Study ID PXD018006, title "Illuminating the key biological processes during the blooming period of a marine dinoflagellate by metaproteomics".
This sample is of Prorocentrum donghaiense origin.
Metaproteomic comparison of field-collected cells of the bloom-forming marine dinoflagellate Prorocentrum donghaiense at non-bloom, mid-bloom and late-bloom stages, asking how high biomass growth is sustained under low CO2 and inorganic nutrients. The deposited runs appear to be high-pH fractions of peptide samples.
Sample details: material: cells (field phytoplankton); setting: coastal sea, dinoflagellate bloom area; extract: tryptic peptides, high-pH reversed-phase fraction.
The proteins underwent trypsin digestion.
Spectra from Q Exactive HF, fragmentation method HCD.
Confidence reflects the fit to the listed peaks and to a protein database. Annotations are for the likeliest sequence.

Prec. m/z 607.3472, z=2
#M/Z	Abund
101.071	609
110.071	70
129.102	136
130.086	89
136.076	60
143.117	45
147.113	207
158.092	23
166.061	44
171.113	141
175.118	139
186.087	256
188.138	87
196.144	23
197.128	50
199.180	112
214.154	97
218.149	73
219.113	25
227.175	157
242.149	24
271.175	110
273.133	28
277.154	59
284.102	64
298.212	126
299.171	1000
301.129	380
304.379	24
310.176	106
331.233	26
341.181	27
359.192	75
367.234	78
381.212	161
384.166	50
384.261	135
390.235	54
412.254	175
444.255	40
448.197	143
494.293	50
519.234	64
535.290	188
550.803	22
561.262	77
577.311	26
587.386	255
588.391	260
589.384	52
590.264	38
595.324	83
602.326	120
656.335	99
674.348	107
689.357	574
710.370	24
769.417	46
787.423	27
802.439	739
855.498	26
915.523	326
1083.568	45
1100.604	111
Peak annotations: {"imm. Q": 101.071, "y1-H2O": 129.102, "y1-NH3": 130.086, "a2": 143.117, "y1": 147.113, "int. GQ-CO": 158.092, "b2": 171.113, "int. GQ": 186.087, "int. II-CO": 199.180, "int. QI-CO": 214.154, "int. II": 227.175, "int. QI": 242.149, "a3": 271.175, "b3": 299.171, "y3-H2O": 341.181, "y3": 359.192, "a4": 384.261, "b4": 412.254, "int. ISSR": 444.255, "y10++": 550.803, "y5": 602.326, "y6": 689.357, "y7": 802.439, "b8": 855.498, "y8": 915.523, "y10-NH3": 1083.568, "y10": 1100.604}
Putative peptide: IGQIISSRPDK
Probability correct: 99%
Mods: none | Formula: C52H92N16O17 | Monoisotopic mass: 1212.6826 Da | Intensity explained: 62% | Bond coverage: 8 of 10 | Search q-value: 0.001 | Source protein: ABC1 atypical kinase-like domain-containing protein (PCOR1329_LOCUS18099, A0ABN9R6Q2) | Protein positions: 75-85 | Precursor neutral mass: 1212.680 Da | Order not fixed by the main ion series: S7-R8, P9-D10